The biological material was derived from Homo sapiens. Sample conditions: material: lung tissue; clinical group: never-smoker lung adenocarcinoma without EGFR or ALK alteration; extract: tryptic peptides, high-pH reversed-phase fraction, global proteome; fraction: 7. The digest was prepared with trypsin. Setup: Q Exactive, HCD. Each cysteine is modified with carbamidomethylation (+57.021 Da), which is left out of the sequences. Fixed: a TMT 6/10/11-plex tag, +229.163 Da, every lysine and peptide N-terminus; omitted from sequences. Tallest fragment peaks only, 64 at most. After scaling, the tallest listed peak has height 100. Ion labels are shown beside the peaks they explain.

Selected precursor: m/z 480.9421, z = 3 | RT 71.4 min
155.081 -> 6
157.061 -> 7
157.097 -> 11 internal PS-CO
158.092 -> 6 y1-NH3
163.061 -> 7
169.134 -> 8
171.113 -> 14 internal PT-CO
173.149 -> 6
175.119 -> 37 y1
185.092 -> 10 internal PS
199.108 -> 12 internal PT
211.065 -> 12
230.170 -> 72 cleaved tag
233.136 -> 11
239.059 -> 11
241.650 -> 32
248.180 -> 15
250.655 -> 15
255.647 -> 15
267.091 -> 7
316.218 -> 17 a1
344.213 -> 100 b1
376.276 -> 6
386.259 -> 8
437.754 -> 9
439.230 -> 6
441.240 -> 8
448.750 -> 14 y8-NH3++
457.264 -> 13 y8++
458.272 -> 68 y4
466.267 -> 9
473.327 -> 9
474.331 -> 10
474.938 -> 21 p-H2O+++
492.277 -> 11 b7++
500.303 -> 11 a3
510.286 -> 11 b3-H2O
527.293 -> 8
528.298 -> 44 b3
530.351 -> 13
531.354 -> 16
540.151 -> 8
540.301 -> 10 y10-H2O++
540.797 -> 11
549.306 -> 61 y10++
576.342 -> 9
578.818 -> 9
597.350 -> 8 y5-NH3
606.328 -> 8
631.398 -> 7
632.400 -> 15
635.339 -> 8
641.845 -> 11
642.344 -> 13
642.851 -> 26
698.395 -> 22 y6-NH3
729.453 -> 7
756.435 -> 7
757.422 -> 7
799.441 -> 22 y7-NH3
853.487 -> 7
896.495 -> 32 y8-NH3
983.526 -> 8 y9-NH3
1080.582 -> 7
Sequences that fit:
1. NPSPTTRPVSR	secure
Chemical formula: C58[13C]4H106N19[15N]O19; Calculated monoisotopic mass: 1439.8048 Da; Precursor mass error: -0.2 ppm; Cleavages seen: 4 of 10; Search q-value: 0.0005